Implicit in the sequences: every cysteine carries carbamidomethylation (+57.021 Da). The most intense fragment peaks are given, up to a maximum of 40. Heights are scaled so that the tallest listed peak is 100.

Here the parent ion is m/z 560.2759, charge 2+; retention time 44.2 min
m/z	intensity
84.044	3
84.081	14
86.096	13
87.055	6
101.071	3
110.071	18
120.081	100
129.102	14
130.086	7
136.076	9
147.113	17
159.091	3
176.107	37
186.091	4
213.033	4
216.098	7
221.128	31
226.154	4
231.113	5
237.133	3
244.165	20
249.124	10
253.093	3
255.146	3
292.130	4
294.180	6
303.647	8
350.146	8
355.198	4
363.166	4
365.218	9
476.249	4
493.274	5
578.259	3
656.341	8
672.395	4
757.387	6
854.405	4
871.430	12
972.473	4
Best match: FTNTYQAFK
Reliability: secure, 99%
Molecular formula: C53H74N12O15
Monoisotopic mass: 1118.5397 Da
Precursor error: -2.2 ppm
Intensity explained: 68%
Backbone bonds with an ion: 8 of 8
Residues whose order the peaks leave open: none
Matched peaks: 147.113 [y1], 294.180 [y2], 365.218 [y3], 493.274 [y4], 656.341 [y5], 757.387 [y6], 871.430 [y7], 972.473 [y8], 249.124 [b2], 363.166 [b3], 129.102 [y1-H2O], 130.086 [y1-NH3], 476.249 [y4-NH3], 854.405 [y7-NH3], 231.113 [b2-H2O], 221.128 [a2], 216.098 [int TN], 292.130 [int YQ], 84.044 [immonium Q-NH3], 84.081 [immonium K-NH3], 87.055 [immonium N], 101.071 [immonium Q], 120.081 [immonium F], 136.076 [immonium Y]

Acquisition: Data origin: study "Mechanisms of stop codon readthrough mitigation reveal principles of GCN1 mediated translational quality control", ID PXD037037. Species listed for the study: Caenorhabditis elegans and Homo sapiens. Proteins were proteolysed with trypsin. The measurements used Q Exactive HF as the mass spectrometer and HCD for fragmentation.